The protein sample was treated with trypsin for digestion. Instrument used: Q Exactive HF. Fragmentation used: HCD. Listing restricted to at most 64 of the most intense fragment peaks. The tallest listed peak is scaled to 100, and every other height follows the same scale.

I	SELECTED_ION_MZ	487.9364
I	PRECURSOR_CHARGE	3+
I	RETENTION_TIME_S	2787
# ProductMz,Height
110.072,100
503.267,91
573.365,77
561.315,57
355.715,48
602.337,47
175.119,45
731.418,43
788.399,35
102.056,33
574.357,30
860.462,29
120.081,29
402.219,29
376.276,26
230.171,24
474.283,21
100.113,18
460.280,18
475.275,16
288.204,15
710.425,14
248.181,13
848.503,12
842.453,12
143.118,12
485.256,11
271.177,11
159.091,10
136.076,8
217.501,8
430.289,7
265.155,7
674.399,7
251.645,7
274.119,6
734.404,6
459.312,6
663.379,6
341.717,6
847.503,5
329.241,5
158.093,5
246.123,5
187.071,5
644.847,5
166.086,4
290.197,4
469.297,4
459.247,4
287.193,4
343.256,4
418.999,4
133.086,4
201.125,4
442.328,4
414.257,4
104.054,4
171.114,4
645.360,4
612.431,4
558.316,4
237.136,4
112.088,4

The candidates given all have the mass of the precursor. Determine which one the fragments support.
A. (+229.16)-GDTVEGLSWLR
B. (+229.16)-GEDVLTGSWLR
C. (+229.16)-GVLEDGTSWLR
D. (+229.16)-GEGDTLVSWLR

Candidate A. Matching the b and y ions to the spectrum gives 12 for A, 5 for B, 5 for C and 5 for D.

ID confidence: near certain, 99%
Interpreted peaks:
m/z 503.27: b3+
m/z 561.32: y4+
m/z 602.34: b4+
m/z 175.12: y1+
m/z 731.42: y6+
m/z 788.40: b6+
m/z 102.06: immonium E
m/z 860.46: y7+
m/z 402.22: b2+
m/z 230.17: whole tag
m/z 474.28: y3+
m/z 475.28: a3+
m/z 288.20: y2+
m/z 842.45: y7-H2O+
m/z 143.12: int GL-CO
m/z 485.26: b3-H2O+
m/z 271.18: y2-NH3+
m/z 159.09: immonium W
m/z 674.40: y5+
m/z 274.12: int SW
m/z 158.09: y1-NH3+
m/z 246.12: int SW-CO
m/z 187.07: int EG
m/z 287.19: b1+
m/z 201.13: int TV
m/z 171.11: int GL
m/z 112.09: immonium R-NH3